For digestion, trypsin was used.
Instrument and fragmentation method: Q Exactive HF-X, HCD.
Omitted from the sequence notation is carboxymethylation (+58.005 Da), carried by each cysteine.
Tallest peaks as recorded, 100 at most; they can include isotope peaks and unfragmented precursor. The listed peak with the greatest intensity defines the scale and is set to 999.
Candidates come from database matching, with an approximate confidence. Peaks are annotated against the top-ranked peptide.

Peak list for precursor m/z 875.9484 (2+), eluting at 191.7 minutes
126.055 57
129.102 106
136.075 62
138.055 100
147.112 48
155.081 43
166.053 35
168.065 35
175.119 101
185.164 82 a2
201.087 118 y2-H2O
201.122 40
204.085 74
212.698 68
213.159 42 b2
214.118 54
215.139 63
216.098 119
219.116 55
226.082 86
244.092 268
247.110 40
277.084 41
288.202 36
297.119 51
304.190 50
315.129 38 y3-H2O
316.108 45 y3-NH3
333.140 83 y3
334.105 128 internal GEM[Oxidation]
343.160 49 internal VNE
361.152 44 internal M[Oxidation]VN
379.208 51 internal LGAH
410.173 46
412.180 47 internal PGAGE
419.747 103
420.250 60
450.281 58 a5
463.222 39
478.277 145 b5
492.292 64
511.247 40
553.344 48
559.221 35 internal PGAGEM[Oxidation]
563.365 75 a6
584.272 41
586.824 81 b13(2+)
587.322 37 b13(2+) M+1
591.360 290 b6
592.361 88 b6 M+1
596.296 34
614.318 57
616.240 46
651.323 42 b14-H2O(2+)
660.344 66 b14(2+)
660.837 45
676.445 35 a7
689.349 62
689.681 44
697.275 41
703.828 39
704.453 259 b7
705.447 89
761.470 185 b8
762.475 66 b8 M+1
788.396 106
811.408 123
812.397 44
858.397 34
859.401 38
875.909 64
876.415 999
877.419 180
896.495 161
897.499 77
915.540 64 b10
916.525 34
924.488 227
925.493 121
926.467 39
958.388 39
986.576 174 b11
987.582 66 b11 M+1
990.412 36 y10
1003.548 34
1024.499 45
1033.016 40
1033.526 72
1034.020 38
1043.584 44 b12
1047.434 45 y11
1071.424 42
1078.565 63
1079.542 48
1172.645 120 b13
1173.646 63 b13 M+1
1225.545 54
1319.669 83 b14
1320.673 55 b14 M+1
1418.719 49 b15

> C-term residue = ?
It is alanine (A).

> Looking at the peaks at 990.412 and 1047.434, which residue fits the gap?
Delta = 57.022; match: glycine (G) (residue mass 57.021).

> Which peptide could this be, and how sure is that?
VLGAHILGPGAGEM[Oxidation]VNEA [secure]